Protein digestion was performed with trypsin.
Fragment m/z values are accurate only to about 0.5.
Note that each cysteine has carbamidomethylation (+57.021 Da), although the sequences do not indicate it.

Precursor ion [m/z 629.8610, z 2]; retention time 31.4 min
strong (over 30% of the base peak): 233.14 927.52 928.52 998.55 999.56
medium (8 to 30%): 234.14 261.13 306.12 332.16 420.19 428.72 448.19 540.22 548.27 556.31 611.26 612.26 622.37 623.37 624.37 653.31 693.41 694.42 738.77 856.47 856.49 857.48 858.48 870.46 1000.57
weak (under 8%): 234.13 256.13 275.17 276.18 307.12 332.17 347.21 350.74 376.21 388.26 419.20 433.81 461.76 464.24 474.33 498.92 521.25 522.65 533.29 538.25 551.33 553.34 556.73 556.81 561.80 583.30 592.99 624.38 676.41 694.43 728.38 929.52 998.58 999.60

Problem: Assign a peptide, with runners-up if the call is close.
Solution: FIAAYAAYLKK
Probability: 99%

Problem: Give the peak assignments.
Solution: 275.17 = y2 +KK | 388.26 = y3 +L | 551.33 = y4 +Y | 622.37 = y5 +A | 693.41 = y6 +A | 347.21 = y6 2+ | 856.47 = y7 +Y | 428.72 = y7 2+ | 927.52 = y8 +A | 464.24 = y8 2+ | 998.55 = y9 +A | 556.31 = y10 2+ +I | 261.13 = b2 +FI | 332.16 = b3 +A | 533.29 = y4-H2O | 676.41 = y6-NH3 | 548.27 = b5-H2O | 233.14 = a2 | 538.25 = a5 | 694.42 = y6 M+1

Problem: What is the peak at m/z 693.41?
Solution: m/z 693.41 corresponds to y6, i.e. the last 6 residues (AAYLKK), charge 1+.

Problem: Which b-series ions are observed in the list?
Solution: b2 and b3.

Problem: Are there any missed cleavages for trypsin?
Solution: The missed-cleavage count is 1, with no cut after K10.

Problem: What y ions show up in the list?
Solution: y2, y3, y4, y5, y6, y7, y8, y9 and y10.